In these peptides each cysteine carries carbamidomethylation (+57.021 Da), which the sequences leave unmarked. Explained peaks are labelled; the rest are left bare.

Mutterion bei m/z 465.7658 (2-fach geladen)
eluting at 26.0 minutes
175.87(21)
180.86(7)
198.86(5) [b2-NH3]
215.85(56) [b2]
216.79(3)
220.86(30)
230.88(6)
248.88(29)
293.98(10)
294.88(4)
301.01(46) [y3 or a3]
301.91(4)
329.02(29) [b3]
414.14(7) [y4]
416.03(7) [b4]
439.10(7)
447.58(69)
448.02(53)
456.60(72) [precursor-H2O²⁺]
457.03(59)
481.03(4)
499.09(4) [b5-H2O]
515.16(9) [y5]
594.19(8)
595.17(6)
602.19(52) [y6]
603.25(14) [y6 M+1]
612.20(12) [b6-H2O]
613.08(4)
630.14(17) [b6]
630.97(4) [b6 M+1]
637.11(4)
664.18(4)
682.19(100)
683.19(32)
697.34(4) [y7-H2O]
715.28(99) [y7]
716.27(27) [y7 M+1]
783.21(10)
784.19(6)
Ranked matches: {"SQLSTLPGK": "99%"}
Chemical formula: C40H71N11O14
Theoretical neutral mass: 929.5182 Da
Error: -1.2 ppm
Neutral mass: 929.517 Da
Order not shown by the fragments: S1-Q2, P7-K9

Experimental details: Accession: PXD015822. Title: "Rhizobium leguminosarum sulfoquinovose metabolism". The sample derives from Rhizobium cf. leguminosarum. The sample: material: whole cell lysate; treatment: sulfoquinovose. Protease used: trypsin. Instrument used: LTQ Orbitrap Elite. Fragmentation used: CID. Low-resolution MS/MS; allow 0.5 m/z on fragment masses.